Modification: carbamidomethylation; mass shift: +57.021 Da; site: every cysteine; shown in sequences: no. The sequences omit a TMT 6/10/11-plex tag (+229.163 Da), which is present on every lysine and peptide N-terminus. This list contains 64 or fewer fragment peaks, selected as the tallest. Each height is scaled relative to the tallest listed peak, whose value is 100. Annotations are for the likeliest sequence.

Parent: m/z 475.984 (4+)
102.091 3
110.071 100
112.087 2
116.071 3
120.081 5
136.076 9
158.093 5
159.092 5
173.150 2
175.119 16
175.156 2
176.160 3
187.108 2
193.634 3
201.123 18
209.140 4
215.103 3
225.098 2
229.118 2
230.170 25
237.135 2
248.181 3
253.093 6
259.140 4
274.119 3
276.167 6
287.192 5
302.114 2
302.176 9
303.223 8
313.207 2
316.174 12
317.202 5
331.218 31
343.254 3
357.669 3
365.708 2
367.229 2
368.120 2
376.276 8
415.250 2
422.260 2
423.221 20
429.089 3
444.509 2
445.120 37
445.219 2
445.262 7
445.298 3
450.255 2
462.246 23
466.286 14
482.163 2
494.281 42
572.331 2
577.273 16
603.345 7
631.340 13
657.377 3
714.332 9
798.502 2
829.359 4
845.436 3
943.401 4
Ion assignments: {"110.071": "immonium H", "112.087": "immonium R-NH3", "136.076": "immonium Y", "158.093": "y1-NH3", "159.092": "immonium W", "175.119": "y1", "187.108": "internal-VD-CO", "201.123": "internal-DI-CO", "209.140": "internal-HV-CO", "215.103": "internal-VD", "225.098": "internal-DH-CO", "229.118": "internal-DI", "230.170": "cleaved tag", "237.135": "internal-HV", "253.093": "internal-DH", "259.140": "y2-NH3", "274.119": "internal-DW-CO", "276.167": "y2", "302.114": "internal-DW", "303.223": "a1", "316.174": "b3++", "331.218": "b1", "357.669": "y5++", "365.708": "b4++", "368.120": "internal-DHD", "423.221": "b5++", "445.219": "y3-NH3", "462.246": "y3", "466.286": "a2", "482.163": "internal-NDHD", "494.281": "b2", "577.273": "y4", "603.345": "a3", "631.340": "b3", "714.332": "y5", "829.359": "y6", "845.436": "b5", "943.401": "y7"}
Peptide: TYHVDINDHDWTR
Confidence in the match: near certain
Modified residues: only the fixed ones
Chemical formula: C81[13C]4H122N23[15N]O26
Share of listed intensity explained: 77%
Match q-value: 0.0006
From protein: Semenogelin-2 (SEMG2, Q02383)
Position in protein: 68-80
Species: Homo sapiens
Order not shown by the fragments: none

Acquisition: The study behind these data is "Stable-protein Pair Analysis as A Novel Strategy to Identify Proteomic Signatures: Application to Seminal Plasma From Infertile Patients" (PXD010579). The sample material stems from Homo sapiens. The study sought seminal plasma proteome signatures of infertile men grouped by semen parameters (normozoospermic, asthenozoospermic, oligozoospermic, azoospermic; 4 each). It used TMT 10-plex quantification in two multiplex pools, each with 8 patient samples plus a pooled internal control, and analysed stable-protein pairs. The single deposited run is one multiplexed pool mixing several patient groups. Recorded for this sample: material: seminal plasma. Cleavage enzyme: trypsin. MS/MS on LTQ Orbitrap Velos, fragmentation by HCD.